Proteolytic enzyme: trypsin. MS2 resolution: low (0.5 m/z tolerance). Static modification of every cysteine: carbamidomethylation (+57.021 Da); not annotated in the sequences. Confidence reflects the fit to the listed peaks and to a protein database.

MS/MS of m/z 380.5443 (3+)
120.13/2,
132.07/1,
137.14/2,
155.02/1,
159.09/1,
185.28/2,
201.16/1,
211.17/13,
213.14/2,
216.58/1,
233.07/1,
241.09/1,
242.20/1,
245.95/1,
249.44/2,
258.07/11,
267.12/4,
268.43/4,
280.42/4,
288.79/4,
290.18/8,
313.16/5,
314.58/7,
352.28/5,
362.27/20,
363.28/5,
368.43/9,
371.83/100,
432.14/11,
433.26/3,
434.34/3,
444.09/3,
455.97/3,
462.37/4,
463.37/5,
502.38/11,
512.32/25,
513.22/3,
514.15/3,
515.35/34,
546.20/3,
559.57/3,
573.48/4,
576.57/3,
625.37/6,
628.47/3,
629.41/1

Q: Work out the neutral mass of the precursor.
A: The value is 1138.611 Da, the product of (m/z − 1.00728) and 3.

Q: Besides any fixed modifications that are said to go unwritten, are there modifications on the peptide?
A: Yes, this peptide has a heavy SILAC label on K9.

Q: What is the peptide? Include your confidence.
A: YHLTIEDLK[Label:13C(6)15N(2)] (fairly high, 95%)

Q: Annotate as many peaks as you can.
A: 515.35 is b4 | 512.32 is y4 | 258.07 is b4(2+) | 625.37 is y5 | 268.43 is y2 | 513.22 is y4 13C | 628.47 is b5 | 137.14 is y1-18 | 629.41 is b5 13C

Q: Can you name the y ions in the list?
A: y2, y4 and y5.